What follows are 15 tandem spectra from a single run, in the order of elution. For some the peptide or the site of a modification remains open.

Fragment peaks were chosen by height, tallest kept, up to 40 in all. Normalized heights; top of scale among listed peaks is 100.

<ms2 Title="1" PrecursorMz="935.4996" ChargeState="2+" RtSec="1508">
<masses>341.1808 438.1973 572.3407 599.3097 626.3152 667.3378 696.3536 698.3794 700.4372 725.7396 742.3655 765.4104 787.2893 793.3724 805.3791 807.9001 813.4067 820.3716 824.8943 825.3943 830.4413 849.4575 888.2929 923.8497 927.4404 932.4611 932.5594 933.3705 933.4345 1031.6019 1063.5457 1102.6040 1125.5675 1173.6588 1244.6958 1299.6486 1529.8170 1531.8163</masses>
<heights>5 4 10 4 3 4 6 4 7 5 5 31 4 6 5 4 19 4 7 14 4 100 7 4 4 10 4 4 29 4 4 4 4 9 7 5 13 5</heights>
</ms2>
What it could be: {"TAPAPSTAAAETTKPLSAGK": "probable, 90%"}
Share of listed intensity explained: 51%
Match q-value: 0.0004
Measured neutral mass: 1868.985 Da
Interpreted peaks: 341.1808 b4, 572.3407 y6, 626.3152 b7, 700.4372 y7, 765.4104 y16^2, 849.4575 y18^2, 1102.6040 y11, 1173.6588 y12, 1244.6958 y13, 1529.8170 y16

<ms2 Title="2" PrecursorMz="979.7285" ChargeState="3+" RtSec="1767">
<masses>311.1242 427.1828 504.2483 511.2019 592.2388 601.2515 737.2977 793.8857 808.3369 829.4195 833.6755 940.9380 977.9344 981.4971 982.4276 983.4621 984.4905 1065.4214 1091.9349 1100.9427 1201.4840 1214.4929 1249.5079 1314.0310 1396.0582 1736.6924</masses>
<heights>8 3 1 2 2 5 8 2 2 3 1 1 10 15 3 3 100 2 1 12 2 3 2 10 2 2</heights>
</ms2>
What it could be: {"IGEHM[Oxidation]SGGSGGGSAPGGGSEGGSDQAPEAEYE": "possible, 60%"}
Measured neutral mass: 2936.164 Da
Interpreted peaks: 311.1242 y2, 427.1828 int PEAE, 511.2019 y4, 592.2388 b14-H2O^2, 601.2515 b14^2, 737.2977 y6, 808.3369 y7, 1065.4214 b25^2, 1091.9349 b26-H2O^2, 1100.9427 b26^2, 1201.4840 b14, 1249.5079 b29^2, 1314.0310 b30^2, 1736.6924 y18

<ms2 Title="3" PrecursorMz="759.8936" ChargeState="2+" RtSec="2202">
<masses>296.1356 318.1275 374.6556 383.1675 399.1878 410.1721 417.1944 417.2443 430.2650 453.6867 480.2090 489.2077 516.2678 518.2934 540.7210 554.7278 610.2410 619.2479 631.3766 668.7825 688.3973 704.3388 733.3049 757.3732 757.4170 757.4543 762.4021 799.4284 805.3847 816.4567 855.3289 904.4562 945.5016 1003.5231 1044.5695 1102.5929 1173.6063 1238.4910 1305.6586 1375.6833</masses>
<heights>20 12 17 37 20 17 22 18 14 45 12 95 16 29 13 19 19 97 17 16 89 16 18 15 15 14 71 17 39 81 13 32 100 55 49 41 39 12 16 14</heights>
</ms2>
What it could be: {"TDTVVVVTC[Carbamidomethyl]NPVSK": "confident, 99%"}
Share of listed intensity explained: 21%
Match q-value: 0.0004
Measured neutral mass: 1517.773 Da
Interpreted peaks: 318.1275 b3, 399.1878 b4-H2O, 417.1944 b4, 430.2650 y4, 516.2678 b5, 704.3388 y6, 805.3847 y7, 904.4562 y8, 1003.5231 y9, 1102.5929 y10

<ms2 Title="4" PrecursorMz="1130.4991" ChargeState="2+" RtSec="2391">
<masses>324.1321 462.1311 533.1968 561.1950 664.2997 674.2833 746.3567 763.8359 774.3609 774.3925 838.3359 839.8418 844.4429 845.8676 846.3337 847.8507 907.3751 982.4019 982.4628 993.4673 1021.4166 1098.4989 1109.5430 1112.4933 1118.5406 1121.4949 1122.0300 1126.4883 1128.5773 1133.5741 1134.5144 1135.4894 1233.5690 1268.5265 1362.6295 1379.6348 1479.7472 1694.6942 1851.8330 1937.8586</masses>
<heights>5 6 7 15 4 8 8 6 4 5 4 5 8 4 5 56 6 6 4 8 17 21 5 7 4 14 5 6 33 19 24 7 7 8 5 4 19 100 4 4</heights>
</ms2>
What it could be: {"HAN[Deamidated]GENAWTGIDGNTGAIADM[Oxidation]K": "possible, 50%", "HANGEN[Deamidated]AWTGIDGNTGAIADM[Oxidation]K": "unlikely, 5%"}
Measured neutral mass: 2258.984 Da
Interpreted peaks under the best match: 324.1321 b3, 774.3609 y15-H2O^2, 982.4019 b9, 993.4673 y10, 1021.4166 b10-H2O, 1098.4989 parent-CH4SO^2, 1121.4949 parent-H2O^2, 1134.5144 b11-H2O, 1135.4894 b11-NH3, 1362.6295 y14-NH3, 1379.6348 y14, 1851.8330 b19

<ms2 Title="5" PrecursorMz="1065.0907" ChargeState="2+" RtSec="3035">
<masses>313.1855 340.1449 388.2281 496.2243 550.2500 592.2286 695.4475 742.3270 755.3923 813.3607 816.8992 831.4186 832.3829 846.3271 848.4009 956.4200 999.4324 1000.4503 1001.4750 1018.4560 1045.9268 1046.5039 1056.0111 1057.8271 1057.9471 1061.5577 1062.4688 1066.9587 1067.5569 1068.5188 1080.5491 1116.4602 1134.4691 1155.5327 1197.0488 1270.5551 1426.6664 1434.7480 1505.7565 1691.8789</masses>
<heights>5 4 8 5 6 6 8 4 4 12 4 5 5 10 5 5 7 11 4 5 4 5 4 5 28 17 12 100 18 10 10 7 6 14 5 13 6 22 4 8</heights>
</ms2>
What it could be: {"KPIVVSAPASVFPYVAN[Deamidated]GGVR": "likely, 70%"}
Measured neutral mass: 2128.167 Da
Interpreted peaks: 388.2281 y4, 695.4475 b7, 1080.5491 y10, 1434.7480 y14, 1505.7565 y15, 1691.8789 y17

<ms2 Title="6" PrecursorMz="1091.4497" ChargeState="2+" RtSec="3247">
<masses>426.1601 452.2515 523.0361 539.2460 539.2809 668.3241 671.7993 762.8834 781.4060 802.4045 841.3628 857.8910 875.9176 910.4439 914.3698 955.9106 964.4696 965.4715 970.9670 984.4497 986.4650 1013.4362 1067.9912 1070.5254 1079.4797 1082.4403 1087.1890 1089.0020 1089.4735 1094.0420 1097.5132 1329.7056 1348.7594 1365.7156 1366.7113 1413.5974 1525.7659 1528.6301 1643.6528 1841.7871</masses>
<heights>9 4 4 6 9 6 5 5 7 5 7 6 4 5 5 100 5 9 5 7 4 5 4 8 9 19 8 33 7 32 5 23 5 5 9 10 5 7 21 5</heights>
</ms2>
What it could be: {"[Acetyl]-DNPGLDDDDDSAELESGTFK": "probable, 85%"}
Share of listed intensity explained: 48%
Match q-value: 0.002
Measured neutral mass: 2180.885 Da
Interpreted peaks: 426.1601 b4, 452.2515 y4, 539.2460 b5, 539.2809 y5, 668.3241 y6, 781.4060 y7, 910.4439 y8, 955.9106 y18^2, 964.4696 y9-NH3, 1082.4403 parent-H2O^2, 1413.5974 y13, 1528.6301 y14, 1643.6528 y15

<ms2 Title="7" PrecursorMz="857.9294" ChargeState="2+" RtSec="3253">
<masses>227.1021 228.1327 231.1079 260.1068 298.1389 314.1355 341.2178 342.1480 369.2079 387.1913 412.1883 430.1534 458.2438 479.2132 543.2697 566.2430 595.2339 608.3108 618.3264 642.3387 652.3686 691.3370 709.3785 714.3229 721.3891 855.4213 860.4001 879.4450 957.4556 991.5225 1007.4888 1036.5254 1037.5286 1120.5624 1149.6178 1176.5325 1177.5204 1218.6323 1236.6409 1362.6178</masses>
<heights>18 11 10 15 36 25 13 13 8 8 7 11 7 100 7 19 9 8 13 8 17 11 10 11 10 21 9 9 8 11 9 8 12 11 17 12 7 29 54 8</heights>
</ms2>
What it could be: {"VPLPSSAPASELSPEAY": "probable, 85%"}
Share of listed intensity explained: 48%
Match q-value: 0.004
Measured neutral mass: 1713.844 Da
Interpreted peaks: 298.1389 int PEA, 314.1355 int SPE, 479.2132 y4, 566.2430 y5, 652.3686 b7, 1036.5254 b11, 1149.6178 b12, 1218.6323 b13-H2O, 1236.6409 b13

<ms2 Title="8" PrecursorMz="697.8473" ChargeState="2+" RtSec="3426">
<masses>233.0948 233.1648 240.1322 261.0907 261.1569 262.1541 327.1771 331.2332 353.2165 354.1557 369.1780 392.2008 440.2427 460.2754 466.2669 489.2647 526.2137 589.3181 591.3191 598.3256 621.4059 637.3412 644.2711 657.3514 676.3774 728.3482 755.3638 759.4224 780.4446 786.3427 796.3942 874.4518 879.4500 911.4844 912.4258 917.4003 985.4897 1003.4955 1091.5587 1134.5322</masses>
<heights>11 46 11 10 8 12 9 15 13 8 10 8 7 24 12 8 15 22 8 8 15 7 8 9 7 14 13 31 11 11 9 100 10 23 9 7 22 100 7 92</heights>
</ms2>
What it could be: {"LFMEN[Deamidated]GIEELAK": "confident, 99%"}
Share of listed intensity explained: 64%
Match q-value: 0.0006
Measured neutral mass: 1393.680 Da
Interpreted peaks: 233.0948 int ME-CO, 233.1648 a2, 261.0907 int ME, 261.1569 b2, 331.2332 y3, 392.2008 b3, 460.2754 y4, 589.3181 y5, 759.4224 y7, 874.4518 y8, 917.4003 b8-H2O, 985.4897 y9-H2O, 1003.4955 y9, 1134.5322 y10

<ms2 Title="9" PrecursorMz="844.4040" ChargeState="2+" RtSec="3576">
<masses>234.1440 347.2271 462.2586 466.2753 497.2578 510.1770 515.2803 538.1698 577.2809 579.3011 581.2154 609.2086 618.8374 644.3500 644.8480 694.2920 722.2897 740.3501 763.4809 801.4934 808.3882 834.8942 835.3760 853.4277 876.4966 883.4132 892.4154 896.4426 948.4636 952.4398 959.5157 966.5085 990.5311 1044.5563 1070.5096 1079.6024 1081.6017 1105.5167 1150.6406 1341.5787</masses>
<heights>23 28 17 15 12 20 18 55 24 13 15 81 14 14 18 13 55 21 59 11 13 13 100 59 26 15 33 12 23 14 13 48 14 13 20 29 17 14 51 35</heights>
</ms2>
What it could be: {"DN[Ammonia-loss]GMHALIIYDDLSK": "likely, 70%"}
Measured neutral mass: 1686.793 Da
Interpreted peaks: 234.1440 y2, 347.2271 y3, 462.2586 y4, 510.1770 a5, 538.1698 b5, 577.2809 y5, 581.2154 a6, 609.2086 b6, 644.3500 y11^2, 644.8480 y11^2 13C, 694.2920 a7, 722.2897 b7, 740.3501 y6, 835.3760 b8, 853.4277 y7, 948.4636 b9, 966.5085 y8, 1079.6024 y9, 1150.6406 y10, 1341.5787 b12

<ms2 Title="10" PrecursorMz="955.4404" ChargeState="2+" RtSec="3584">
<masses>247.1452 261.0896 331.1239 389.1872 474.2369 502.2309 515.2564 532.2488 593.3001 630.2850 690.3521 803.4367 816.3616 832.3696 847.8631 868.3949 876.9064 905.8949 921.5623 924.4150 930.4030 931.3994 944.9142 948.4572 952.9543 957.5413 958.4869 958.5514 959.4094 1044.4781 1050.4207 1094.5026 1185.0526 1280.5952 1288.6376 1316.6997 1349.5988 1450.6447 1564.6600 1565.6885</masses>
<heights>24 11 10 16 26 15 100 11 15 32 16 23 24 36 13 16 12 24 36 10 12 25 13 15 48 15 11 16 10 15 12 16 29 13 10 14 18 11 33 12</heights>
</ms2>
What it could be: {"VFVNDQYLN[Deamidated]WDPENR": "probable, 95%"}
Share of listed intensity explained: 43%
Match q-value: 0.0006
Measured neutral mass: 1908.866 Da
Interpreted peaks: 247.1452 b2, 515.2564 y4, 630.2850 y5, 816.3616 y6, 832.3696 y13^2, 905.8949 y14^2, 931.3994 y7, 1044.4781 y8, 1094.5026 b9, 1280.5952 b10, 1450.6447 y11, 1564.6600 y12

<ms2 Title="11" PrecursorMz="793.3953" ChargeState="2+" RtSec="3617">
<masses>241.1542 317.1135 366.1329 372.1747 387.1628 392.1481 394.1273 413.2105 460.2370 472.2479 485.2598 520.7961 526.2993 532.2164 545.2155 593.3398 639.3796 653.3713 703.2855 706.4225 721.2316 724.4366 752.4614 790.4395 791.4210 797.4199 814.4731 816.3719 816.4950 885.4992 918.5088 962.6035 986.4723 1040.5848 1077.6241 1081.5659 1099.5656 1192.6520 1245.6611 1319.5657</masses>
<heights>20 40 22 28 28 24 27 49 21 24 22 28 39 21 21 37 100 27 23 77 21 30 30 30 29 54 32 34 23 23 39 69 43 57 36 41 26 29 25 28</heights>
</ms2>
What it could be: {"C[Trioxidation]ELDDPLILIHEK": "probable, 90%"}
Share of listed intensity explained: 33%
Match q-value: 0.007
Measured neutral mass: 1584.776 Da
Interpreted peaks: 366.1329 a3, 394.1273 b3, 413.2105 y3, 526.2993 y4, 639.3796 y5, 653.3713 y11^2, 721.2316 b6, 752.4614 y6, 962.6035 y8, 1077.6241 y9, 1192.6520 y10

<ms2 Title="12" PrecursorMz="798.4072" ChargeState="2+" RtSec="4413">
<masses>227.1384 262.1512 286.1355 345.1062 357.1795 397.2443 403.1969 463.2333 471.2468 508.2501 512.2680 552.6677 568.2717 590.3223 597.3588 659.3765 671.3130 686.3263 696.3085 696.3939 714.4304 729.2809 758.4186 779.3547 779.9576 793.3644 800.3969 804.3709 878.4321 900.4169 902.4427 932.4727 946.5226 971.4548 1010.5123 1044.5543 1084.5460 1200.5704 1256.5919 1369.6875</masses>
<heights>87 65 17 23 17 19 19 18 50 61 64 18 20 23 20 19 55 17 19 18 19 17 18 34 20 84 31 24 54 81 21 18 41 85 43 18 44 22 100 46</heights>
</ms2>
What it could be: {"[Acetyl]-LAIGDLATQYFADR": "probable, 85%"}
Share of listed intensity explained: 45%
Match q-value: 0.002
Measured neutral mass: 1594.800 Da
Interpreted peaks: 227.1384 b2, 397.2443 b4, 508.2501 y4, 512.2680 b5, 671.3130 y5, 696.3939 b7, 900.4169 y7, 971.4548 y8, 1084.5460 y9, 1256.5919 y11, 1369.6875 y12

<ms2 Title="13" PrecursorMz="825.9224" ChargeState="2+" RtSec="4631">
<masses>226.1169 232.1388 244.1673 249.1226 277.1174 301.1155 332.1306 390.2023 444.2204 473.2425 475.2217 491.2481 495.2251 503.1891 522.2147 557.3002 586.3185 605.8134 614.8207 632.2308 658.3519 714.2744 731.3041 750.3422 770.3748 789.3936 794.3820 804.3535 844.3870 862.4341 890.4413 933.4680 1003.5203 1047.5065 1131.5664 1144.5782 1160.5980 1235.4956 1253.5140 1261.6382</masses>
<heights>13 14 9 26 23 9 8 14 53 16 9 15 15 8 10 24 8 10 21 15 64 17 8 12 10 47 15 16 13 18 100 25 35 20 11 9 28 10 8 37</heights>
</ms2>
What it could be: {"[Acetyl]-SFLTLNALNEFDPK": "probable, 85%"}
Share of listed intensity explained: 29%
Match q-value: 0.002
Measured neutral mass: 1649.830 Da
Interpreted peaks: 244.1673 y2, 249.1226 a2, 277.1174 b2, 390.2023 b3, 473.2425 b4-H2O, 491.2481 b4, 586.3185 b5-H2O, 862.4341 y7, 933.4680 y8, 1047.5065 y9, 1160.5980 y10, 1261.6382 y11

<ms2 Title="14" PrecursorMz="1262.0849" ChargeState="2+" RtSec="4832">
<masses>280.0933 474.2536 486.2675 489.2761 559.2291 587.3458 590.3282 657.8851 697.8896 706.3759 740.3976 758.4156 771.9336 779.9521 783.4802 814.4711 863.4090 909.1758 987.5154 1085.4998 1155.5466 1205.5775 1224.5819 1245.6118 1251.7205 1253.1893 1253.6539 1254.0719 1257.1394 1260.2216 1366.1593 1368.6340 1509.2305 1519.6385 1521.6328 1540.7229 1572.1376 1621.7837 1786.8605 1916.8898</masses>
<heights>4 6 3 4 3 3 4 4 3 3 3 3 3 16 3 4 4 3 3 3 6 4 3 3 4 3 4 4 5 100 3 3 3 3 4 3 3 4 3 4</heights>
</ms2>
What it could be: {"FVEGDTITGGDLYATVFENTLM[Oxidation]N": "probable, 90%"}
Share of listed intensity explained: 12%
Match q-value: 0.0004
Measured neutral mass: 2522.155 Da
Interpreted peaks: 280.0933 y2, 863.4090 b8, 1155.5466 y10, 1205.5775 b12, 1368.6340 b13, 1540.7229 b15, 1621.7837 b16-H2O, 1786.8605 b17

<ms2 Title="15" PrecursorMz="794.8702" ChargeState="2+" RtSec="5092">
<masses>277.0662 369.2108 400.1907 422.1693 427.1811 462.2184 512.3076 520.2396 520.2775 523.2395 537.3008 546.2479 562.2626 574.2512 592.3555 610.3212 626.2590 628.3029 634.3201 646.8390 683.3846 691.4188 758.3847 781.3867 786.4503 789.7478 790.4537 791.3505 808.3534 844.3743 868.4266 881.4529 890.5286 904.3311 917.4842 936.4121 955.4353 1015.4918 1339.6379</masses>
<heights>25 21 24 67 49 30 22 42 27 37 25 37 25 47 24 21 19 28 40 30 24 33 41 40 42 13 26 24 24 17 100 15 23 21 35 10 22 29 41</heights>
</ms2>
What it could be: {"[Delta:H(2)C(2)]-IGDDFFSFIVDC[Carbamidomethyl]K": "probable, 90%"}
Share of listed intensity explained: 34%
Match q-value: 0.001
Measured neutral mass: 1587.726 Da
Interpreted peaks: 422.1693 y3, 427.1811 b4, 574.2512 b5, 634.3201 y5, 781.3867 y6, 808.3534 b7, 868.4266 y7, 955.4353 b8, 1015.4918 y8

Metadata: Sample source (organism): Arabidopsis thaliana. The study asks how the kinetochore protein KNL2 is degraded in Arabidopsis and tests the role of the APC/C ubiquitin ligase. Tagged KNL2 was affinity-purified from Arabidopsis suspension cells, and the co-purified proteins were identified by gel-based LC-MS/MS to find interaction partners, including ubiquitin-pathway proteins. Conditions of this sample: extract: IgG bead affinity purification, in-gel tryptic digest. The protease used was trypsin. These spectra were measured on maXis.